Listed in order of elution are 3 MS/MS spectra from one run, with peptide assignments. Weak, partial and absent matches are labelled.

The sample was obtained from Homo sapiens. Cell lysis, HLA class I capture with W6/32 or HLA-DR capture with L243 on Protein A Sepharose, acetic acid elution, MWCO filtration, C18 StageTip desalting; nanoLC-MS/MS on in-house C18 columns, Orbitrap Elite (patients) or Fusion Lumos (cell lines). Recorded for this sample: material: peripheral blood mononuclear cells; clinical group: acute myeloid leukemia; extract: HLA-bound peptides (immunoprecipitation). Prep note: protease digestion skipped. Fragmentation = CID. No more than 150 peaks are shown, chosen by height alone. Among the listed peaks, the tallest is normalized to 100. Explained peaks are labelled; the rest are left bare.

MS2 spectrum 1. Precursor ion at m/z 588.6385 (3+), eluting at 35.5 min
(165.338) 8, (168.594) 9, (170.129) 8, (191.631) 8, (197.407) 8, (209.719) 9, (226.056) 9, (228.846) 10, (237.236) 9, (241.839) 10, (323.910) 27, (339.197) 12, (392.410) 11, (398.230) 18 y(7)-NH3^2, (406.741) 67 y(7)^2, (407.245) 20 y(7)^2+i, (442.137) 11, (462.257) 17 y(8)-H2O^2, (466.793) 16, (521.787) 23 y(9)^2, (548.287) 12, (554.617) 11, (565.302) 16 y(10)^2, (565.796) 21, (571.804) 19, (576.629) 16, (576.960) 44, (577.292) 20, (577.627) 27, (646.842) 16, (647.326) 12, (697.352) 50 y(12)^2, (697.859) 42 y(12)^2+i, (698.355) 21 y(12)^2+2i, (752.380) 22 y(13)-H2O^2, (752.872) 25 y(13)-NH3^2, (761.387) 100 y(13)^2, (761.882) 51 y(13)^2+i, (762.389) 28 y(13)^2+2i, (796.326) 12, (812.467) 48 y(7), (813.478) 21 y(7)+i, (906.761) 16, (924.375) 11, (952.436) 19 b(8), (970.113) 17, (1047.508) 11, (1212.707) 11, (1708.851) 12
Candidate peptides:
1) NKQTYSTEPNNLKAR, probability 0.90
Elemental formula: C74H122N24O26
Error: -1.4 ppm
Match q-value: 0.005
Species: Homo sapiens
Neutral mass: 1762.894 Da

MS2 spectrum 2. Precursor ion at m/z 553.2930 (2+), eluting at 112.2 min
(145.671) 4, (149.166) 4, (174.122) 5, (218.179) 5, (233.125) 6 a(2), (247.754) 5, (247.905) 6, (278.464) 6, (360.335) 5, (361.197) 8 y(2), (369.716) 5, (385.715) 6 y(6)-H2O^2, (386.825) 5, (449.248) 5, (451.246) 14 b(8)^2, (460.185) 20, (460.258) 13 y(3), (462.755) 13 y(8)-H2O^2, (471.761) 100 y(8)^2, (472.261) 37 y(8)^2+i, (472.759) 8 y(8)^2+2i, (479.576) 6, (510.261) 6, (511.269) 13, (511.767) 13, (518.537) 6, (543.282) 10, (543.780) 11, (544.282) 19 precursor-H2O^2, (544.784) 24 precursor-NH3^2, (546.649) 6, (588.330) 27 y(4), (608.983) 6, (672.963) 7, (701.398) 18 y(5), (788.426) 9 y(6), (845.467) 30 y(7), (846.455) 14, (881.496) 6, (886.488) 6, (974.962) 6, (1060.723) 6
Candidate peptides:
1) YPGSIQVRW, probability 0.99
Elemental formula: C52H76N14O13
Error: -0.2 ppm
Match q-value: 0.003
Species: Homo sapiens
Neutral mass: 1104.571 Da

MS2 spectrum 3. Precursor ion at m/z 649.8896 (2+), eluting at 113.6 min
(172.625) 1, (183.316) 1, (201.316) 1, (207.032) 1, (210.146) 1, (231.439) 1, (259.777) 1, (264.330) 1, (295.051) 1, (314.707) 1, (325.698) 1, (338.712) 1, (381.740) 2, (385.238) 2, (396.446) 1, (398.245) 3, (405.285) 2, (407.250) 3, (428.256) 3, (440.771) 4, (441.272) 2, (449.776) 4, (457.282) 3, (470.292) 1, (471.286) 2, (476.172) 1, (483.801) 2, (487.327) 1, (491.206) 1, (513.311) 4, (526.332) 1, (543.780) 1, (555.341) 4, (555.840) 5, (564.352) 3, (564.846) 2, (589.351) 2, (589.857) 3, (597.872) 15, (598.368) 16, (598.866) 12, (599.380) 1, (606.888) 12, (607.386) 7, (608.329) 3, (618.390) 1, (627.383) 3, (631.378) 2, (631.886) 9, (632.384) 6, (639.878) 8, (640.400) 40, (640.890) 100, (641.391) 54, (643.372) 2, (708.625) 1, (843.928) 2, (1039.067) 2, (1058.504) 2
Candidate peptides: no reliable match
Neutral mass: 1297.765 Da